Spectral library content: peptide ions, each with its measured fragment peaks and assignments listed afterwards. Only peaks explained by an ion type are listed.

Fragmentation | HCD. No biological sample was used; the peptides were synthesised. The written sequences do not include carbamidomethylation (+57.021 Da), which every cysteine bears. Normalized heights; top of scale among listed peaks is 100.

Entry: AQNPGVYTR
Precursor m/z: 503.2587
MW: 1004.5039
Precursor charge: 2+
     mass Intensity       Ion
  917.448         2    y8-NH3
  806.415       100        y7
  789.392         1    y7-NH3
  692.372        99        y6
  595.321         7        y5
  567.289         3        b6
  550.263         2    b6-NH3
  538.296         2        y4
  494.747        31 precursor-NH3++
  494.254         3 precursor-H2O++
  467.739         5      y8++
  458.736         2  y8-H2O++
  439.229        11        y3
  411.197         1        b4
  403.711        34      y7++
  395.198         4  y7-NH3++
  394.707         3  y7-H2O++
  346.689         7      y6++
  314.145        41        b3
  297.119        10    b3-NH3
  286.150         1        a3
  276.167         2        y2
  243.108         2 QN internal
  200.103        83        b2
  183.076        19    b2-NH3
  175.119         1        y1
  172.108         3        a2
Conf.: 99%

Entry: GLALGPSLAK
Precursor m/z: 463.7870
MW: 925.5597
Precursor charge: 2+
     mass Intensity       Ion
  756.461        58        y8
  685.424        46        y7
  572.340       100        y6
  554.331         1    y6-H2O
  515.319        20        y5
  454.782        10 precursor-H2O++
  412.256         3        b5
  384.260         4        a5
  378.734         8      y8++
  369.729         1  y8-H2O++
  355.234         6        b4
  343.216         4      y7++
  331.234         1        y3
  327.239         8        a4
  242.150        63        b3
  218.150         3        y2
  185.129         9 LA internal
  171.113        47        b2
  157.134        10 LA-CO internal
  147.113         2        y1
  143.118        49        a2
Conf.: 99%

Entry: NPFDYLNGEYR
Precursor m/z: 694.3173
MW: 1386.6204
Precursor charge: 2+
     mass Intensity       Ion
 1176.531        37        y9
 1029.464        74        y8
  914.437        48        y7
  751.373        49        y6
  750.345         9        b6
  733.316         5    b6-NH3
  685.806        60 precursor-NH3++
  685.312        60 precursor-H2O++
  638.289        58        y5
  637.298       100     y10++
  628.289         7 y10-H2O++
  620.234        12    b5-NH3
  588.770        13      y9++
  524.246        26        y4
  474.198        22        b4
  457.722         4      y7++
  457.171        13    b4-NH3
  426.166         4 FDY internal
  360.154         8 PFD internal
  359.171        25        b3
  342.145        12    b3-NH3
  341.161        10    b3-H2O
  338.182        21        y2
  263.103         5 FD internal
  245.128         5 PF internal
  217.133         4 PF-CO internal
  212.103        21        b2
  195.076         5    b2-NH3
  184.108        14        a2
  175.119         6        y1
  136.076         8 immonium Y
  120.081        12 immonium F
Conf.: 99%